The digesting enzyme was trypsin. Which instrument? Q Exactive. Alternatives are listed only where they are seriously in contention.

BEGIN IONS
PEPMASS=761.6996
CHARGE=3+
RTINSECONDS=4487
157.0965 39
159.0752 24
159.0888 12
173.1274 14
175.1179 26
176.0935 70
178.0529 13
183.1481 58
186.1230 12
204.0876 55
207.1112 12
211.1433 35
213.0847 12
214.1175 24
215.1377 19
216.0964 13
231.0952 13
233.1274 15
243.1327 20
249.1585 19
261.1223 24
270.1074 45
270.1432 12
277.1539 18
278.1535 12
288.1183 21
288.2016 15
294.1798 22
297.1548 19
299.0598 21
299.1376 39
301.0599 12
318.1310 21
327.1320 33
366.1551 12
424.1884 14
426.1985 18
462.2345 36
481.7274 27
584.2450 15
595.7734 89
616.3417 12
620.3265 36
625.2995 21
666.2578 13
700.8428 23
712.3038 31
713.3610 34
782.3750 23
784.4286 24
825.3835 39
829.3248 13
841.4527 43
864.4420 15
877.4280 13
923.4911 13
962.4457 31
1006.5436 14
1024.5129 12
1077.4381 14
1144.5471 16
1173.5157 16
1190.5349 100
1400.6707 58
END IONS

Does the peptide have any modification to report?
Reportable modification: yes; carbamidomethylation on C17.

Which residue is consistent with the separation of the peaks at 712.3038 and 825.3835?
The spacing comes out at 113.0797. That corresponds to leucine or isoleucine (L/I), residue mass 113.0841.

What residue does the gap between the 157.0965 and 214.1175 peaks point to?
For a gap of 57.0210, the match is glycine (G), with residue mass 57.0215.

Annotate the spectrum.
157.0965: b2+, 186.1230: a3+, 214.1175: b3+, 270.1074: internal GTE-H2O, 288.1183: internal GTE, 297.1548: b4-H2O+, 366.1551: internal PMH, 426.1985: b5-H2O+, 481.7274: y7++, 584.2450: y4+, 595.7734: y9++, 700.8428: y11++, 712.3038: y5+, 782.3750: y12++, 825.3835: y6+, 962.4457: y7+, 1173.5157: y9-NH3+, 1190.5349: y9+, 1400.6707: y11+

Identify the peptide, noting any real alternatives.
GVGTEIYYPLPMHLQNC(cam)YK
Confidence in the match: almost certain, 99%

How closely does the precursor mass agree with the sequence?
By calculation the m/z is 761.7027, which means an error of -4.1 ppm.

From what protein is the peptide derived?
Pleiotropic regulatory protein (degT, A0A0K2GGR5), residues 307 to 325.

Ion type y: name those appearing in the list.
y4, y5, y6, y7, y9, y11 and y12.

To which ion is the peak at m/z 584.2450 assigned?
At m/z 584.2450 the ion is y4+, which denotes the last 4 residues (NCYK), charge 1+.